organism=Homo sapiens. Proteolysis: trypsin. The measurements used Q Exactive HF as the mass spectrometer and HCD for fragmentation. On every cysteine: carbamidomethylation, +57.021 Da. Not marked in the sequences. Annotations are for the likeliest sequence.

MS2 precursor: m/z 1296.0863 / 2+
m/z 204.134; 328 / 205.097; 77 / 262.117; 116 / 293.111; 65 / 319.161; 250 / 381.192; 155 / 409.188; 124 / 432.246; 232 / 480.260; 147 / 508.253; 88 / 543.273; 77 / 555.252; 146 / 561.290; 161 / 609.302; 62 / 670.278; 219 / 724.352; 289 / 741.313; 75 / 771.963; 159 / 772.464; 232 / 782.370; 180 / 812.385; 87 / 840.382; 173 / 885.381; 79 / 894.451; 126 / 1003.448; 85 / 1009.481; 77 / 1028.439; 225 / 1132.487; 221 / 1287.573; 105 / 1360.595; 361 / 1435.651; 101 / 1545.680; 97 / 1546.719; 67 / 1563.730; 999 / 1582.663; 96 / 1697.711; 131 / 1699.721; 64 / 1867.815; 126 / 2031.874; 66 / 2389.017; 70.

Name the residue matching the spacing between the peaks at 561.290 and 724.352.
Delta = 163.062; match: tyrosine (Y) (residue mass 163.063).

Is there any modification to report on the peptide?
No modifications to list.

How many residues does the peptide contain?
23 residues.

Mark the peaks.
1563.73 -> y14 | 204.13 -> y2 | 724.35 -> y6 | 319.16 -> y3 | 432.25 -> y4 | 1028.44 -> b9 | 670.28 -> int. PRDADD | 782.37 -> y14(2+) | 561.29 -> y5 | 381.19 -> a4 | 480.26 -> a5 | 555.25 -> int. PRDAD | 1697.71 -> b15 | 894.45 -> y8 | 1867.82 -> b17 | 409.19 -> b4 | 262.12 -> b3 | 1287.57 -> parent-NH3(2+) | 508.25 -> b5 | 543.27 -> y5-H2O | 205.10 -> b2 | 1009.48 -> y9 | 1546.72 -> y14-NH3 | 293.11 -> int. YE

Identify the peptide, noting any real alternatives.
GFGFVEFEDPRDADDAVYELDGK - very high

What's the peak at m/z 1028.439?
You are looking at b9 at m/z 1028.439, which corresponds to the first 9 residues (GFGFVEFED), charge 1+.

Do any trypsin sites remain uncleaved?
1, on the C-terminal side of R11.

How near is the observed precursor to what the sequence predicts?
Against the calculated m/z of 1296.0823, the error is +3.1 ppm.

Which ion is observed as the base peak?
Identity of m/z 1563.730: y14 - the last 14 residues (PRDADDAVYELDGK), charge 1+.